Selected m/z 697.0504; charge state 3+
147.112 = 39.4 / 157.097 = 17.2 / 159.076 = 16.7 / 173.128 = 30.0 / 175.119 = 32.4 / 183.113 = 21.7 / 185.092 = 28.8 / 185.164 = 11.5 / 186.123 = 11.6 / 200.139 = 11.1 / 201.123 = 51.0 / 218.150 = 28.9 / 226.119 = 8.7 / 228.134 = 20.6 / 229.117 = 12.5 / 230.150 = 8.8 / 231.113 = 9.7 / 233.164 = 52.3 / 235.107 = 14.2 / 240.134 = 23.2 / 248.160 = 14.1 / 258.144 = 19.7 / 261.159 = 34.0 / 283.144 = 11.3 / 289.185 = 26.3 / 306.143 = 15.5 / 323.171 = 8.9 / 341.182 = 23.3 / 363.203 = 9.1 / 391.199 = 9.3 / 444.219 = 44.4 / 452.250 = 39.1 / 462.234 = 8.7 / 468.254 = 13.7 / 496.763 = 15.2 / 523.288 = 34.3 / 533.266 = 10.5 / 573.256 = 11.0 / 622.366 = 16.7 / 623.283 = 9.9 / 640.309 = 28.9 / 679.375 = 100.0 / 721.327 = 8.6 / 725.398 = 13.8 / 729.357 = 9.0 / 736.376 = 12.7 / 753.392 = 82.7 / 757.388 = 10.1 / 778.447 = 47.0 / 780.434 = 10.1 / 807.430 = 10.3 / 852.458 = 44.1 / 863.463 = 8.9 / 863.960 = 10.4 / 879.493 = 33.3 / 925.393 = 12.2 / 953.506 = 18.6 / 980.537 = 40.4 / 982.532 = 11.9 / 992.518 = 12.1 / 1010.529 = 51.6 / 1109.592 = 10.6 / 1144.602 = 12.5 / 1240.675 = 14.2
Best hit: [Carbamidomethyl]-KGFSYLVTGVTTVGVAYAAK - 0.60; alternatively K[Carbamidomethyl]GFSYLVTGVTTVGVAYAAK - 0.10
Interpreted peaks, taking the likeliest candidate: 147.112 is y1 | 157.097 is internal-GV | 159.076 is internal-TG | 186.123 is b1 | 200.139 is y2-H2O | 201.123 is y2-NH3 | 218.150 is y2 | 226.119 is b2-NH3 | 228.134 is internal-GVA | 235.107 is internal-FS | 240.134 is internal-VTG-H2O | 258.144 is internal-VTG | 289.185 is y3 | 306.143 is internal-AYA | 391.199 is internal-GVAY | 452.250 is y4 | 468.254 is b8-H2O(2+) | 496.763 is b9-H2O(2+) | 523.288 is y5 | 623.283 is b5-NH3 | 640.309 is b5 | 679.375 is y7 | 725.398 is a6 | 753.392 is b6 | 778.447 is y8 | 852.458 is b7 | 879.493 is y9 | 953.506 is b8 | 980.537 is y10 | 982.532 is a9 | 992.518 is b9-H2O | 1010.529 is b9 | 1109.592 is b10

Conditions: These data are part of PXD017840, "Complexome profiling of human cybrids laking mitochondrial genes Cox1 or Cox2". Sample organism: Homo sapiens. Conditions of this sample: run type: fraction series; strain: 143B osteosarcoma-derived cybrid; genotype: lacking mitochondrial MT-CO2 (Cox2); extract: blue-native gel slice, in-gel tryptic digest; fraction: 31. The protease here was trypsin. Mass spectrometer: Q Exactive. Fragmentation method: HCD.